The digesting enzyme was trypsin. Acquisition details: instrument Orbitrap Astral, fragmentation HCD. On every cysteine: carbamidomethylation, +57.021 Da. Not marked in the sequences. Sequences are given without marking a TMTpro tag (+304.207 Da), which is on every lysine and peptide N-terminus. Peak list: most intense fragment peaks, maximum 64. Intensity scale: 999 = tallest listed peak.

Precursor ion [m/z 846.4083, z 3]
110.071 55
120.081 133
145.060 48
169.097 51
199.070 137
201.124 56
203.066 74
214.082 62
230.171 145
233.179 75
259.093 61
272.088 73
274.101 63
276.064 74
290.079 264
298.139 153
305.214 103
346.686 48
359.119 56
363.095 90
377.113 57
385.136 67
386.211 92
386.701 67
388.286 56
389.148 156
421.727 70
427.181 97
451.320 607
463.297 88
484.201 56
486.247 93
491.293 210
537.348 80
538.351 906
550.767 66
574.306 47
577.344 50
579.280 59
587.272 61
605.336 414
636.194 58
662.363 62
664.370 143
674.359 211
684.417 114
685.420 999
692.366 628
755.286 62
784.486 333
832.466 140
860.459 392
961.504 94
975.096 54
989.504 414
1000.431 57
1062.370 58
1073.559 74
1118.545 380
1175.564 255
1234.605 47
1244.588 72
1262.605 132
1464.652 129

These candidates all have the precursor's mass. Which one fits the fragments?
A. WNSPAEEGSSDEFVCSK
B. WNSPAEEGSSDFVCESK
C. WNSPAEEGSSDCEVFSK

The answer is C. Matched b and y ions per candidate: 12 for A, 12 for B and 14 for C.

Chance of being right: 99%
Fragment annotation: 685.420 is y3, 538.351 is y2, 692.366 is b3, 451.320 is y1, 605.336 is b2, 989.504 is b6, 860.459 is b5, 1118.545 is b7, 784.486 is y4, 290.079 is internal-CE, 1175.564 is b8, 674.359 is b3-H2O, 491.293 is b1, 389.148 is internal-CEV, 298.139 is internal-PAE, 664.370 is a3, 832.466 is a5, 120.081 is Imm-F, 1262.605 is b9, 1464.652 is b11, 305.214 is intact tag, 427.181 is internal-PAEE, 961.504 is a6, 363.095 is internal-SDC, 463.297 is a1, 1073.559 is y6, 276.064 is internal-DC, 203.066 is internal-SD, 1244.588 is b9-H2O, 274.101 is internal-EGS, 259.093 is internal-EE, 484.201 is internal-PAEEG, 169.097 is internal-PA, 577.344 is a2, 145.060 is internal-GS, 1234.605 is a9